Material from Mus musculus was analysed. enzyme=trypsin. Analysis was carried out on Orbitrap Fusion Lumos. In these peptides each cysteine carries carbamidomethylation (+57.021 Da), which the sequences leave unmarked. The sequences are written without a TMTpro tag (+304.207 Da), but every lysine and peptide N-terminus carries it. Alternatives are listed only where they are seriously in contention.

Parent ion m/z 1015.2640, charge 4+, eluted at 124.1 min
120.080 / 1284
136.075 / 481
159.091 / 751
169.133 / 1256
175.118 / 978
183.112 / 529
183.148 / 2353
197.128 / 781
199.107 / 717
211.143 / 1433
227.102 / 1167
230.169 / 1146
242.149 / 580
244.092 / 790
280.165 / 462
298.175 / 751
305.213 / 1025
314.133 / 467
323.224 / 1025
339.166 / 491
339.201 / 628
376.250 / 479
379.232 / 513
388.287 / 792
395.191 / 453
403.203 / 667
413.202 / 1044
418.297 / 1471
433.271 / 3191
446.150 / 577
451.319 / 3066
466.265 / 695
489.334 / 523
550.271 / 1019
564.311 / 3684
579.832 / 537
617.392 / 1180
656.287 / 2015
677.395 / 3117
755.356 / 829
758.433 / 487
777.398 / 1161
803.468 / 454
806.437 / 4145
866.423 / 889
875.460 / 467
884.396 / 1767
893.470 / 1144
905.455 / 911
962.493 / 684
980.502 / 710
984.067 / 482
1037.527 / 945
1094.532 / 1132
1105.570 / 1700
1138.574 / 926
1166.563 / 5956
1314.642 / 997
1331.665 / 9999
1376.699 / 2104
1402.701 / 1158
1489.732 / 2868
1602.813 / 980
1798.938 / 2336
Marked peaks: 175.118 = y1 +R; 403.203 = y3 +NN; 550.271 = y4 +F; 777.398 = y6 +NL; 905.455 = y7 +Q; 1105.570 = y9 +SL; 1331.665 = y11 +PE; 1402.701 = y12 +A; 1489.732 = y13 +S; 1602.813 = y14 +L; 1798.938 = y16 +PV; 433.271 = b1 +Q; 564.311 = b2 +M; 677.395 = b3 +L; 806.437 = b4 +E; 893.470 = b5 +S; 980.502 = b6 +S; 1037.527 = b7 +G; 1166.563 = b8 +E; 1376.699 = b10 +PL; 1314.642 = y11-NH3; 875.460 = b5-H2O; 962.493 = b6-H2O; 1138.574 = a8; 169.133 = internal-PV-CO; 183.148 = internal-PL-CO; 197.128 = internal-PV; 199.107 = internal-EP-CO; 211.143 = internal-PL; 227.102 = internal-EP; 242.149 = internal-LQ; 244.092 = internal-DQ; 280.165 = internal-PLS-H2O; 298.175 = internal-PLS; 314.133 = internal-PES; 413.202 = internal-PLSD; 446.150 = internal-SDQD; 656.287 = internal-PLSDQD; 120.080 = immonium F; 305.213 = tag ion
Rank 1: QMLESSGEPLPLSDQDVEPVLSAPESLQNLFNNR
P(correct): 0.99
Modifications: only the fixed ones
Molecular formula: C169[13C]7H282N44[15N]2O61S
Calculated monoisotopic mass: 4057.0275 Da
Precursor mass error: -0.1 ppm
Backbone bonds with an ion: 20 of 33
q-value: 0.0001
Protein match: Protein virilizer homolog (Virma, A2AIV2)
Organism: Mus musculus
Precursor neutral mass: 4057.027 Da